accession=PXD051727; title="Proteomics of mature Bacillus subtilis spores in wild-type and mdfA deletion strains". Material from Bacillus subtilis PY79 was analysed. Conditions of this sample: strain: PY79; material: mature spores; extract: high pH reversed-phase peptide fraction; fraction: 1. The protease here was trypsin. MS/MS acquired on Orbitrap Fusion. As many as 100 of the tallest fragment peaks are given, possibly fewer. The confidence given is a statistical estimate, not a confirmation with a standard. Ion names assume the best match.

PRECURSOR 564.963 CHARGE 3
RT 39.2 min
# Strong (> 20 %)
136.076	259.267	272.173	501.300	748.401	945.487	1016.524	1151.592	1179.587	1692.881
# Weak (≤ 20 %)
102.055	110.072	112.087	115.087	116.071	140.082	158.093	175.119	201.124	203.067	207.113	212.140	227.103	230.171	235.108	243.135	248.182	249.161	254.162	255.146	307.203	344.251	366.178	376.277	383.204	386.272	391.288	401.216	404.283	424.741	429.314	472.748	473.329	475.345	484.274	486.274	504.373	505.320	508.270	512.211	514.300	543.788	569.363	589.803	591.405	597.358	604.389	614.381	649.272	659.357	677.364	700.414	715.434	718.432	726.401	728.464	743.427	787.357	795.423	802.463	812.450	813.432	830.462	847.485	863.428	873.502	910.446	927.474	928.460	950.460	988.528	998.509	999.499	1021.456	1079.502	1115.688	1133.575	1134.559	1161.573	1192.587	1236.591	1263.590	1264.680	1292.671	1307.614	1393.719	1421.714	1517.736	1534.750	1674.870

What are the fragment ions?
b6 945.487; y2 272.173; b7 1016.524; b8 1179.587; prec 1692.881; a8 1151.592; b2 501.300; immonium Y 136.076; y6 748.401; y2-NH3 255.146; y1 175.119; y4 514.300; y5 677.364; b4 743.427; b10 1421.714; a4 715.434; b2-NH3 484.274; b9 1292.671; b3-NH3 597.358; b6-NH3 928.460; y8 950.460; b4-NH3 726.401; tag ion 230.171; b6-H2O 927.474; a9 1264.680; b7-NH3 999.499; b5 830.462; y7 863.428; a7 988.528; a5 802.463; y10 1192.587; immonium E 102.055; y1-NH3 158.093; b1 386.272; y3 401.216; y9 1079.502; b7-H2O 998.509; a10 1393.719; b8-H2O 1161.573; y2-H2O 254.162; internal IE 243.135; immonium R-NH3 112.087; b5-H2O 812.450; b5-NH3 813.432; internal AY-CO 207.113; y11 1307.614; internal AY 235.108; internal EP 227.103; y3-H2O 383.204; y5-H2O 659.357; internal SN[Deamidated] 203.067; b3 614.381

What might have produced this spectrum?
#1 [TMT6plex]-RDIESN[Deamidated]AYLEPR, confident, 99%

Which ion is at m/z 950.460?
Assignment for m/z 950.460: y8, i.e. the last 8 residues (SNAYLEPR), charge 1+.

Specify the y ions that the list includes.
y1, y2, y3, y4, y5, y6, y7, y8, y9, y10 and y11.

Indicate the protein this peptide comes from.
Cortical fragment-lytic enzyme (sleL, P37531), residues 101 to 112; number of other genes with the same peptide: 1.

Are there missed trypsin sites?
Yes; the enzyme missed 1, after R1.